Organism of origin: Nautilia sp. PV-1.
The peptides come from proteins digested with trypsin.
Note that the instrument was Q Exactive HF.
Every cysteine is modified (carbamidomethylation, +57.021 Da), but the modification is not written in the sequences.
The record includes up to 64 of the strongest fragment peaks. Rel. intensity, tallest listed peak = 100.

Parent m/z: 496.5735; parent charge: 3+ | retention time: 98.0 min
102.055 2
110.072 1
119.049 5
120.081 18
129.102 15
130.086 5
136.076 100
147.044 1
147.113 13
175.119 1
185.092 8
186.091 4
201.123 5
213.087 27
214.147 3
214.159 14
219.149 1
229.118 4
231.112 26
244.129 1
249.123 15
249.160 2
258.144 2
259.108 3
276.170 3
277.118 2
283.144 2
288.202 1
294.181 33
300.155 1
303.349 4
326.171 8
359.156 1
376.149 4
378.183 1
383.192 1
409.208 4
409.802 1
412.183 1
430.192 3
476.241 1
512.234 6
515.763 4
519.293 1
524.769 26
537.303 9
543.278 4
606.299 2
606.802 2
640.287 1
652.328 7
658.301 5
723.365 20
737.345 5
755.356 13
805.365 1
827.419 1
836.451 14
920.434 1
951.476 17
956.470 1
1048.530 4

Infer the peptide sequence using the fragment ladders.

Precursor m/z 496.5735, charge 3+, neutral mass 1486.699 Da.

y series, reading in from the C-terminus, initial value water plus a proton (19.018):
y1 147.113: +128.095 = K
y2 294.181: +147.068 = F
y3 409.208: +115.027 = D
y4 537.303: +128.095 = K
y5 652.328: +115.025 = D
y6 723.365: +71.037 = A
y7 836.451: +113.086 = L/I
y8 951.476: +115.025 = D
y9 1048.530: +97.054 = P
Subtracting the last y ion from MH+: 439.18 = an unresolved gap

From these steps alone: <439.18>PDLADKDFK. Mass does not tell L from I, so L stands for either.

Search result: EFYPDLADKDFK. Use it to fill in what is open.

The gap of 439.18 is EFY, calculated 439.174.
Whole peptide: calculated 1486.698 Da, measured 1486.699.

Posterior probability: 0.99
What each peak is:
  147.113 y1
  294.181 y2
  409.208 y3
  537.303 y4
  652.328 y5
  723.365 y6
  836.451 y7
  951.476 y8
  476.241 y8 2+
  1048.530 y9
  524.769 y9 2+
  606.299 y10 2+
  277.118 b2
  129.102 y1-H2O
  130.086 y1-NH3
  276.170 y2-H2O
  519.293 y4-H2O
  515.763 y9-H2O 2+
  259.108 b2-H2O
  102.055 a1
  249.123 a2
  412.183 a3
  185.092 internal-PD-CO
  201.123 internal-DL-CO
  213.087 internal-PD
  229.118 internal-DL
  244.129 internal-DK
  300.155 internal-DLA
  326.171 internal-PDL
  359.156 internal-DKD
  376.149 internal-YPD
  430.192 internal-ADKD
  512.234 internal-PDLAD
  120.081 immonium F
  136.076 immonium Y
  606.802 y10 2+ M+1